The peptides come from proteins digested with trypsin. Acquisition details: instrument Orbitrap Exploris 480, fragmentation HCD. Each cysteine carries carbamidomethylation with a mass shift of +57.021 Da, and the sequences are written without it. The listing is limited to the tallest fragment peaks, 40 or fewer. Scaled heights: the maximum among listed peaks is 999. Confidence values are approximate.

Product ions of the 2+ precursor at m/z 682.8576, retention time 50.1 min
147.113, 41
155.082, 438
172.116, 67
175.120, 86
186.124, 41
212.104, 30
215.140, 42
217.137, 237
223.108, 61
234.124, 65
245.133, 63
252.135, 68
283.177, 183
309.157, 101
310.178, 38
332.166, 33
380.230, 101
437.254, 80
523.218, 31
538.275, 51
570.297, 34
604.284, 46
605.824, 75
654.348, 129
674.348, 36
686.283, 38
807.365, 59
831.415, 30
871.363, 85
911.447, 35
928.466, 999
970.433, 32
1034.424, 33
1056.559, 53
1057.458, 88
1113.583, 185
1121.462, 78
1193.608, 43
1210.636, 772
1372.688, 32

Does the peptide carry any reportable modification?
No reportable modification.

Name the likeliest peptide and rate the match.
GPPGKPNLGWGER - almost certain, 99%

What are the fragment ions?
m/z 928.47: y8
m/z 1210.64: y11
m/z 155.08: b2
m/z 1113.58: y10
m/z 283.18: PGK internal
m/z 654.35: y12^2
m/z 309.16: b4
m/z 380.23: PPGK internal
m/z 175.12: y1
m/z 437.25: b5
m/z 605.82: y11^2
m/z 252.14: b3
m/z 234.12: b3-H2O
m/z 1056.56: y9
m/z 604.28: y5
m/z 1193.61: y11-NH3
m/z 186.12: GK internal
m/z 674.35: p-NH3^2
m/z 911.45: y8-NH3
m/z 212.10: PN internal
m/z 831.42: y7

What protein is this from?
GH18 domain-containing protein (100141460, A0A8R2LVZ8), residues 59 to 71; it is shared, with other genes numbering 1.